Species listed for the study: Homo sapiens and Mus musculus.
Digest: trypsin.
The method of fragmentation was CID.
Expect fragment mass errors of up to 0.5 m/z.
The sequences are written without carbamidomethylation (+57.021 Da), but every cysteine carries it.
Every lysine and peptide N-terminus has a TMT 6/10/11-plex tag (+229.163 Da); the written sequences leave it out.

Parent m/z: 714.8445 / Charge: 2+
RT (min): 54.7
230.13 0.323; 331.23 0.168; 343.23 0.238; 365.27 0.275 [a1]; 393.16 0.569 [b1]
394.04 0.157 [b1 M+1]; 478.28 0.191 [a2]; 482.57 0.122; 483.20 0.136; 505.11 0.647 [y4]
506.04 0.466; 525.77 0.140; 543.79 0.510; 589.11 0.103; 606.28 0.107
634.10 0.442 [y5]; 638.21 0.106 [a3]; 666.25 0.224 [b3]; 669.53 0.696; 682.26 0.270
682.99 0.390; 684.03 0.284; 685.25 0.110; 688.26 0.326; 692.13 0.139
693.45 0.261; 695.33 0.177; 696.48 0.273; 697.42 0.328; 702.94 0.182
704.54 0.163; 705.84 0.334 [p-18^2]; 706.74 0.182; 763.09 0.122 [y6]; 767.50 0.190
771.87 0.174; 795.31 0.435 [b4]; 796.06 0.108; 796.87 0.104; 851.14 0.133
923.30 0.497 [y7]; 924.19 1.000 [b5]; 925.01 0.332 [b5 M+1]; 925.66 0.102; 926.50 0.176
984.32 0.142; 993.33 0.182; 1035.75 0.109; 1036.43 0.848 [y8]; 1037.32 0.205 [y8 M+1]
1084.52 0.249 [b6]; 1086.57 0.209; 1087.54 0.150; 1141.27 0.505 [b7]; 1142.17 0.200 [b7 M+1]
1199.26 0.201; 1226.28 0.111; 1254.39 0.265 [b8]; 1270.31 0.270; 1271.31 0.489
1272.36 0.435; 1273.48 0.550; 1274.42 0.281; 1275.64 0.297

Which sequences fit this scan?
YICEECGIR - 0.99

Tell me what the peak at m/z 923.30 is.
At m/z 923.30 the ion is y7, which denotes the last 7 residues (CEECGIR), charge 1+.

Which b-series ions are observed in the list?
b1, b3, b4, b5, b6, b7 and b8.

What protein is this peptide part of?
Zinc finger protein 40 (HIVEP1, P15822, Homo sapiens), residues 2088 to 2096 (shared; other genes: 3).

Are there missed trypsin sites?
No missed cleavages.